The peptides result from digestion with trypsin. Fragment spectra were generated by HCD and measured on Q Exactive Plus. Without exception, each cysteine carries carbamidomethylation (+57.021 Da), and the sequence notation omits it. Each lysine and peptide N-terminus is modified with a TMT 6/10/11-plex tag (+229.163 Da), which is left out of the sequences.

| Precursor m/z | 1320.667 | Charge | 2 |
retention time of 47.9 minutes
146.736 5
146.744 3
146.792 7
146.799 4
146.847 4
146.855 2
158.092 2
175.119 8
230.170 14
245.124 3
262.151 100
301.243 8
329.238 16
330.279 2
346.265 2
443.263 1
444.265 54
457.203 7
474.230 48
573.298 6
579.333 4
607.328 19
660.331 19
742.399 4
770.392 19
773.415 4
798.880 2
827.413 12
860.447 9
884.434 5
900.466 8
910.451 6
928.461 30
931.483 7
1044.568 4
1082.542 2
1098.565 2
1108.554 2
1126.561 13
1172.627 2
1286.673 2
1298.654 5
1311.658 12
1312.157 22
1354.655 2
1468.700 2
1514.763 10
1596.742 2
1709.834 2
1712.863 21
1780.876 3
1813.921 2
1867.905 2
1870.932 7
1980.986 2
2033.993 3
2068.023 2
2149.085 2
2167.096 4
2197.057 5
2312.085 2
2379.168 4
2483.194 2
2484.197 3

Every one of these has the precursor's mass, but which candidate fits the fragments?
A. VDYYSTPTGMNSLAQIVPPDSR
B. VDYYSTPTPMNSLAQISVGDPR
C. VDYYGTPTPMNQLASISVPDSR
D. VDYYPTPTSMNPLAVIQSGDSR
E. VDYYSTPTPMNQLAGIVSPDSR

VDYYGTPTPMNQLASISVPDSR, listed as C.

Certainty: 99%
Explained peaks: 175.12 = y1 +R, 262.15 = y2 +S, 474.23 = y4 +PD, 573.30 = y5 +V, 660.33 = y6 +S, 773.42 = y7 +I, 860.45 = y8 +S, 931.48 = y9 +A, 1044.57 = y10 +L, 1172.63 = y11 +Q, 1286.67 = y12 +N, 1514.76 = y14 +PM, 1712.86 = y16 +PT, 1813.92 = y17 +T, 1870.93 = y18 +G, 2033.99 = y19 +Y, 2197.06 = y20 +Y, 2312.09 = y21 +D, 329.24 = b1 +V, 444.27 = b2 +D, 607.33 = b3 +Y, 770.39 = b4 +Y, 827.41 = b5 +G, 928.46 = b6 +T, 1126.56 = b8 +PT, 1354.66 = b10 +PM, 1468.70 = b11 +N, 1596.74 = b12 +Q, 1709.83 = b13 +L, 1780.88 = b14 +A, 1867.91 = b15 +S, 1980.99 = b16 +I, 2068.02 = b17 +S, 2167.10 = b18 +V, 2379.17 = b20 +PD, 158.09 = y1-NH3, 245.12 = y2-NH3, 457.20 = y4-NH3, 910.45 = b6-H2O, 1108.55 = b8-H2O, 2149.09 = b18-H2O, 301.24 = a1, 579.33 = a3, 742.40 = a4, 900.47 = a6, 1098.57 = a8, 1311.66 = precursor-H2O++, 1312.16 = precursor-NH3++, 230.17 = whole tag